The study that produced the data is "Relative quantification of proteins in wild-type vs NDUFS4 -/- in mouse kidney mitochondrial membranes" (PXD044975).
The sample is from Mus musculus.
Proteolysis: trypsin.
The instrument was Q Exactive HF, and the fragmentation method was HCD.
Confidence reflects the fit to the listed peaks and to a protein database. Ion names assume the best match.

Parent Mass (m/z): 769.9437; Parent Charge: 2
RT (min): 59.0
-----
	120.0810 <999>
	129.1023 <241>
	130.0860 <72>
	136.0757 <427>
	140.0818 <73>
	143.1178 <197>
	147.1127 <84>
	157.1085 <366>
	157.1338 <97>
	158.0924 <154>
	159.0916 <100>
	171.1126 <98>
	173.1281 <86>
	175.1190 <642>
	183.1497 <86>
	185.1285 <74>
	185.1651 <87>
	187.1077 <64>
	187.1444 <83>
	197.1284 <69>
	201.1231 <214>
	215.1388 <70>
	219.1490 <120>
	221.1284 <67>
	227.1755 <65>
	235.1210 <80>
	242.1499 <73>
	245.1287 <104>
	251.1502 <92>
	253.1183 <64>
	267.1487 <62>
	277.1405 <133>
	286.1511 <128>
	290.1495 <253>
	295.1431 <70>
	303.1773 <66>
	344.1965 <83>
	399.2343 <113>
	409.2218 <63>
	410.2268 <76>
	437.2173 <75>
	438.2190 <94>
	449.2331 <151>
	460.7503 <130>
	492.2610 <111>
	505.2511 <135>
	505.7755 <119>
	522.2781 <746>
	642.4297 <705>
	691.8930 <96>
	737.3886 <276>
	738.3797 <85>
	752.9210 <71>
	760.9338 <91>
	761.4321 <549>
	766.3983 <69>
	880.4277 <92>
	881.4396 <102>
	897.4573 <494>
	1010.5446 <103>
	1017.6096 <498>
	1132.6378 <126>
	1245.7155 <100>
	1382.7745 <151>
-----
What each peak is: 175.1190 (y1); 303.1773 (y3); 642.4297 (y6); 1017.6096 (y9); 1132.6378 (y10); 1245.7155 (y11); 1382.7745 (y12); 691.8930 (y12++); 522.2781 (b4); 897.4573 (b7); 449.2331 (b7++); 1010.5446 (b8); 505.7755 (b8++); 157.1085 (y1-H2O); 158.0924 (y1-NH3); 286.1511 (y3-NH3); 399.2343 (y4-NH3); 277.1405 (b2-NH3); 505.2511 (b4-NH3); 880.4277 (b7-NH3); 760.9338 (p-H2O++); 761.4321 (p-NH3++); 143.1178 (LG-CO internal); 171.1126 (LG internal); 227.1755 (IL internal); 242.1499 (LGA internal); 251.1502 (HL internal); 120.0810 (immonium F)
Top hit: RHLDFLDILLGAR
Est. probability: 99%
Runners-up: none found
Modified residues: none | Elemental formula: C70H115N21O18 | Calculated monoisotopic mass: 1537.8729 Da | Precursor mass error: -0.0 ppm | Bonds covered: 8 of 12 | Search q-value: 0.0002 | Protein: Cytochrome P450 4B1 (Cyp4b1, Q64462) | Position in protein: 281-293 | Taxon: Mus musculus | Measured neutral mass: 1537.873 Da | Residues the ladder does not order: F5-D7, G11-A12